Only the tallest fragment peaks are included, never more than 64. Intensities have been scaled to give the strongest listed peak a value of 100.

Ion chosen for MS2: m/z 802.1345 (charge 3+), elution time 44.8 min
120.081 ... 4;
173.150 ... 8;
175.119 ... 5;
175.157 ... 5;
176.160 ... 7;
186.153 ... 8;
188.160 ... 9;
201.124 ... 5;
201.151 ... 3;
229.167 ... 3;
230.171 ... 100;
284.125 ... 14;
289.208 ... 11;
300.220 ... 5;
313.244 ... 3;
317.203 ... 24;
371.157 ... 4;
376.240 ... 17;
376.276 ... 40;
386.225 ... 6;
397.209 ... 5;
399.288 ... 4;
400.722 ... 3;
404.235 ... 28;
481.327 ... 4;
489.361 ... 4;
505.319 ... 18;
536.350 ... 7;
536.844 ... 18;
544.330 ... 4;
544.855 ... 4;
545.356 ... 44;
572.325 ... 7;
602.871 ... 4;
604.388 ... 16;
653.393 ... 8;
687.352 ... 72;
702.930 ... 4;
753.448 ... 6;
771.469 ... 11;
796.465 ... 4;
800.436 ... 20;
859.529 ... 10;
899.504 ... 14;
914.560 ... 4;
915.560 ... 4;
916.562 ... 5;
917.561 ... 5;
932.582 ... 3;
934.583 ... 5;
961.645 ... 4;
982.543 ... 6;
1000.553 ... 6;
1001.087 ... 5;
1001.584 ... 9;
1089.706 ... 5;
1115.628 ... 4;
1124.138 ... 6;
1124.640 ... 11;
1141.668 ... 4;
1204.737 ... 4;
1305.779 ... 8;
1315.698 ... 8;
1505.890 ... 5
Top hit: [TMT6plex]-SSPADLVTVTDQK[TMT6plex]VEK[TMT6plex] (prob. 99%)
Elemental formula: C97[13C]12H185N22[15N]3O34 | Calculated mass: 2403.3829 Da | Precursor mass error: -0.5 ppm | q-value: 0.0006 | Source protein: Inositol monophosphatase 1 (Impa1, O55023) | Position in protein: 37-52 | Neutral mass: 2403.382 Da
Fragment annotation: 376.276 y1 +K[TMT6plex], 505.319 y2 +E, 604.388 y3 +V, 961.645 y4 +K[TMT6plex], 481.327 y4 2+, 1089.706 y5 +Q, 545.356 y5 2+, 1204.737 y6 +D, 602.871 y6 2+, 1305.779 y7 +T, 653.393 y7 2+, 702.930 y8 2+ +V, 1505.890 y9 +T, 753.448 y9 2+, 859.529 y11 2+ +LV, 1001.087 y14 2+ +PAD, 317.203 b1 +[TMT6plex]-S, 404.235 b2 +S, 572.325 b4 +PA, 687.352 b5 +D, 800.436 b6 +L, 899.504 b7 +V, 1000.553 b8 +T, 1315.698 b11 +VTD, 536.350 y5-H2O 2+, 536.844 y5-NH3 2+, 386.225 b2-H2O, 982.543 b8-H2O, 289.208 a1, 376.240 a2, 544.330 a4, 796.465 p-NH3 3+, 201.124 int VT, 284.125 int PAD, 371.157 int SPAD, 397.209 int PADL, 230.171 intact tag, 1001.584 y14 2+ isotope

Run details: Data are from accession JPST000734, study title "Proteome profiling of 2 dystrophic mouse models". Origin (species): Mus musculus. Conditions of this sample: strain: C57BL/6 background; material: tibialis anterior muscle; health: mixed: healthy and Duchenne muscular dystrophy models; time: 16 weeks of age; multiplexed genotypes: wild type, mdx, mdx52 (3 mice each); fraction: IEF fraction 52. The proteins had been digested by trypsin. Instrument = Q Exactive; fragmentation = HCD.